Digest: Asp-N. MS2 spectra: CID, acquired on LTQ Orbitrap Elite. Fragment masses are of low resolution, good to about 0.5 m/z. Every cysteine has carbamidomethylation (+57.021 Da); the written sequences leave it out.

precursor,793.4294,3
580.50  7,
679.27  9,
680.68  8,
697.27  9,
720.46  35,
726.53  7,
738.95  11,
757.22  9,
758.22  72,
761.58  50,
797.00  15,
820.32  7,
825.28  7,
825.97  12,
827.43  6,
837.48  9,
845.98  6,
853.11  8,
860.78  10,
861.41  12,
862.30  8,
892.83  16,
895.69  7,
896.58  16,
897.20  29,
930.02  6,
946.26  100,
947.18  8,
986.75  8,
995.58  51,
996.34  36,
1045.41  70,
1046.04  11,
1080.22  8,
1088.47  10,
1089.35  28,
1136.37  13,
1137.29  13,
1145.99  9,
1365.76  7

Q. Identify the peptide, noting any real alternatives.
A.
1. DAISVFYAQELQRAGAAVVVSLA: confident

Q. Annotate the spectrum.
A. 761.58 is b13(2+); 797.00 is b14(2+); 825.28 is b15(2+); 861.41 is b16(2+); 896.58 is b17(2+); 946.26 is b18(2+); 986.75 is b19-H2O(2+); 995.58 is b9 or b19(2+); 1045.41 is b20(2+); 1136.37 is b22-H2O(2+); 1365.76 is b12